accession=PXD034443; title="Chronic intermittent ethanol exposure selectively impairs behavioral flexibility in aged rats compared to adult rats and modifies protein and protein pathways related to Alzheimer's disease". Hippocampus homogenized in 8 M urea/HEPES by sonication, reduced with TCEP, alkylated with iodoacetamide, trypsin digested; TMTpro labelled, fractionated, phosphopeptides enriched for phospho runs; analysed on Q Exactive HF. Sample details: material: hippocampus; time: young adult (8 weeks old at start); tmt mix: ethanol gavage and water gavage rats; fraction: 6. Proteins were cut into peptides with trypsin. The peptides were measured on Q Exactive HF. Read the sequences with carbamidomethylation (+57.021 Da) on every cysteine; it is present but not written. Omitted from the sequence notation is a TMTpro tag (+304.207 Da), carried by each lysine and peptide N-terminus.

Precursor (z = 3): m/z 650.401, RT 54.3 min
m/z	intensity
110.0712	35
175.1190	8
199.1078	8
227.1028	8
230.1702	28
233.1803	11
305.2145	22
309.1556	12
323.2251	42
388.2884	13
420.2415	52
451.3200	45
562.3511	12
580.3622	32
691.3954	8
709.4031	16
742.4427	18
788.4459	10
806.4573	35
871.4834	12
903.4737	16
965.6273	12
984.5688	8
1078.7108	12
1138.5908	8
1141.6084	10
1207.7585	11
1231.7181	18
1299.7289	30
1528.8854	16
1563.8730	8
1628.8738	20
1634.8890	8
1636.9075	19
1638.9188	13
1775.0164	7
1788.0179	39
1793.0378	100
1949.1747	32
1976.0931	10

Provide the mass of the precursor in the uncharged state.
1948.181 Da, the result of (m/z minus 1.00728) times 3.

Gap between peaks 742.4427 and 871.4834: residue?
The two peaks differ by 129.0407; this matches glutamate (E), residue mass 129.0426.

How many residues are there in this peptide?
8 amino acid residues.

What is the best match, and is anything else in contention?
EKVIEYQK (prob. 0.99)

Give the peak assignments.
451.3200 is y1, 742.4427 is y3, 871.4834 is y4, 984.5688 is y5, 965.6273 is b3, 1078.7108 is b4, 1207.7585 is b5, 562.3511 is y2-NH3, 305.2145 is cleaved tag

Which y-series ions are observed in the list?
y1, y3, y4 and y5.

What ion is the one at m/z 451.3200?
Identity of m/z 451.3200: y1 - the last residue (K), charge 1+.